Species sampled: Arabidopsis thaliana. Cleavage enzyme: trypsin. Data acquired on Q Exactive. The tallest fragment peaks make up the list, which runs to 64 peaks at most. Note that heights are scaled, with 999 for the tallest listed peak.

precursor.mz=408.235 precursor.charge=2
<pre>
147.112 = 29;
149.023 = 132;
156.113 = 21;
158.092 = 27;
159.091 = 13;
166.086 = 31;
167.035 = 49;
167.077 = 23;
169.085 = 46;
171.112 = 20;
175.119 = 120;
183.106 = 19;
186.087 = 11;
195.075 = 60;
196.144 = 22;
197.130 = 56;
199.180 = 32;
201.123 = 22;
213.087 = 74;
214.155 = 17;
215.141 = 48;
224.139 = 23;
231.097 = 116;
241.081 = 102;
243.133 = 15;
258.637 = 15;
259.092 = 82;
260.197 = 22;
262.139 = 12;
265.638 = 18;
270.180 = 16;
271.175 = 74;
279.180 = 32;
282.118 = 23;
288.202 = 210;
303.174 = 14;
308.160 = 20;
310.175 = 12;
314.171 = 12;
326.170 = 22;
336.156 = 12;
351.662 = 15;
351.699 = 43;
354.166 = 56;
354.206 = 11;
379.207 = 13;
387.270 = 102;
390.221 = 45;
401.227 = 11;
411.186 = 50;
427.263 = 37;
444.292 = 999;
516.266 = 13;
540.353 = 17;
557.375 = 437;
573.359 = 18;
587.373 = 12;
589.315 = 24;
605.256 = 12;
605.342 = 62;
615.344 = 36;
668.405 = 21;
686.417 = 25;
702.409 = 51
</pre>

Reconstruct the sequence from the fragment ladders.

Precursor m/z 408.235 at 2+ works out to 814.455 Da neutral mass.

y series from the C-terminal end, starting value H2O + H+ (19.018):
y1 175.119: +156.101 = R
y2 288.202: +113.083 = L/I
y3 387.270: +99.068 = V
y4 444.292: +57.022 = G
y5 557.375: +113.083 = L/I
y6 686.417: +129.042 = E
From the last y ion to the intact peptide (MH+): 129.05 = E

The peptide in the match is EEIGVLR, at 814.455 Da by calculation. These steps cannot tell L from I.

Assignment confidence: 99%
Assigned peaks: 175.119 (y1), 288.202 (y2), 387.270 (y3), 444.292 (y4), 557.375 (y5), 686.417 (y6), 259.092 (b2), 158.092 (y1-NH3), 271.175 (y2-NH3), 427.263 (y4-NH3), 540.353 (y5-NH3), 668.405 (y6-H2O), 241.081 (b2-H2O), 354.166 (b3-H2O), 411.186 (b4-H2O), 231.097 (a2), 171.112 (internal-IG), 243.133 (internal-EI), 270.180 (internal-IGV)